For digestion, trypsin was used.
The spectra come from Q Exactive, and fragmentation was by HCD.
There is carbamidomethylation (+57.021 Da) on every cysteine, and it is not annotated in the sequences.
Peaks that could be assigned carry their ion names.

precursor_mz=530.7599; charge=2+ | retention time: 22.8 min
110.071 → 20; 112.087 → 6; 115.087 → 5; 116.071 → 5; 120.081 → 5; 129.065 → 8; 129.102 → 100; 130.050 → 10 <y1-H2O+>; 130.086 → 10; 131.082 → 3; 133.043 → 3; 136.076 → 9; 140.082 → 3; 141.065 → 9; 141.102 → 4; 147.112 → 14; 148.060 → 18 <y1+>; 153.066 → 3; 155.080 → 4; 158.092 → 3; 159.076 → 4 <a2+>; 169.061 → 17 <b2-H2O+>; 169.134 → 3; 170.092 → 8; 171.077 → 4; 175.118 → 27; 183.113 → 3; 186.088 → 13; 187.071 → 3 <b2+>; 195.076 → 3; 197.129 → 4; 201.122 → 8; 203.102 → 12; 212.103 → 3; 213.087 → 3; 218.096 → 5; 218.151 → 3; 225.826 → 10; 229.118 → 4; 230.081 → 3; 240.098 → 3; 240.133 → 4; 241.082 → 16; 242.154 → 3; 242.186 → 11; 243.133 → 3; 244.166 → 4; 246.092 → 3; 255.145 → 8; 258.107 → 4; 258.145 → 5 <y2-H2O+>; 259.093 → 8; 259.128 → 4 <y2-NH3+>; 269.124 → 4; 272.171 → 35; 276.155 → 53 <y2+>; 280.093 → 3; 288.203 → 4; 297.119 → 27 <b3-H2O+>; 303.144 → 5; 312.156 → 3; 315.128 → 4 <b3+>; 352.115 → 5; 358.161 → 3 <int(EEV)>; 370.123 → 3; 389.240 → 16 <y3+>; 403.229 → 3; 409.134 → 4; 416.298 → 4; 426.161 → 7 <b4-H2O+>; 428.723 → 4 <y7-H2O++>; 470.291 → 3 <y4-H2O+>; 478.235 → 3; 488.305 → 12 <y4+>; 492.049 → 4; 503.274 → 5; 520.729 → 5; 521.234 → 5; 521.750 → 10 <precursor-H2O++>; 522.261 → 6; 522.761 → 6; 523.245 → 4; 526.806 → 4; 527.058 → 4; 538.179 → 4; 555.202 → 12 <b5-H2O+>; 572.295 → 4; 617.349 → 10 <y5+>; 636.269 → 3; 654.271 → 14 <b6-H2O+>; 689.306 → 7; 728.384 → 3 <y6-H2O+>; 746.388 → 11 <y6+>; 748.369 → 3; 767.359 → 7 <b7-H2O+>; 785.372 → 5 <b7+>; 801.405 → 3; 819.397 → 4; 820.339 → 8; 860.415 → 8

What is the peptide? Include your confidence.
EGQEEVLKE - 0.99

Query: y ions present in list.
y1, y2, y3, y4, y5 and y6.

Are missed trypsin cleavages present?
The missed-cleavage count is 1, with no cut after K8.

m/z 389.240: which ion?
Peak at m/z 389.240, assigned y3+: the last 3 residues (LKE), charge 1+.